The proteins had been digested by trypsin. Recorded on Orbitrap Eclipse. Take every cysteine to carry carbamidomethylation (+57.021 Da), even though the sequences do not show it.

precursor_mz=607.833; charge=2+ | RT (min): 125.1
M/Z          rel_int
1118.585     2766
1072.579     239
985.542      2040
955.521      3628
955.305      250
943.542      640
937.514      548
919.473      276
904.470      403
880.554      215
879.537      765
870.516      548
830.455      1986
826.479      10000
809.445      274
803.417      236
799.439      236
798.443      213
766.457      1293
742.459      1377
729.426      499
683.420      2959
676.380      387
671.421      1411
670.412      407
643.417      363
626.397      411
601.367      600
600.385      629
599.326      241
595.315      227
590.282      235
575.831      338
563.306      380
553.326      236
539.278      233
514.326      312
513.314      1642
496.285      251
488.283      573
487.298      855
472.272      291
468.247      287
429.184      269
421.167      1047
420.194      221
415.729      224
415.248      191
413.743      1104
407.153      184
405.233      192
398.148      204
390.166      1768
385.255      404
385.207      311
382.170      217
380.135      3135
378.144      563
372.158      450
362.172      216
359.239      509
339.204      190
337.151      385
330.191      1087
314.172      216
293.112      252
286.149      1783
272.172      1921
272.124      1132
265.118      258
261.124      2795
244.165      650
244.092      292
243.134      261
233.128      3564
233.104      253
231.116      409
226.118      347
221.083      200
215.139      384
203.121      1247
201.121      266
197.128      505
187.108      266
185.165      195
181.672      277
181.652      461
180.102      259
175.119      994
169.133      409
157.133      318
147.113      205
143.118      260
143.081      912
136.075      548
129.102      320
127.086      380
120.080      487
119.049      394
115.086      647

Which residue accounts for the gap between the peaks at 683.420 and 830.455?
Gap: 147.035 | Match: methionine (M) with oxidation | Residue mass: 147.035

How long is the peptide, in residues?
The peptide is 11 residues long.

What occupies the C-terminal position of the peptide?
R (arginine).

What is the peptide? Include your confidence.
1. AAELM[+15.9949]GIQIPR, 99%

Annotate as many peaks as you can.
175.12 y_1, 272.17 y_2, 385.26 y_3, 513.31 y_4, 626.40 y_5, 683.42 y_6, 830.46 y_7, 415.73 y_7++, 943.54 y_8, 472.27 y_8++, 1072.58 y_9, 143.08 b_2, 272.12 b_3, 385.21 b_4, 496.29 y_4-NH3, 766.46 y_7-CH4SO, 879.54 y_8-CH4SO, 563.31 y_10-H2O++, 468.25 b_5-CH4SO, 115.09 a_2, 575.83 precursor-CH4SO++
Further peaks fit a co-eluting peptide: MVDQAALGAAIR, 2+, precursor 608.33. Ions: 231.12 b_2, 359.24 y_3, 487.30 y_5, 600.39 y_6, 671.42 y_7, 742.46 y_8, 870.52 y_9, 985.54 y_10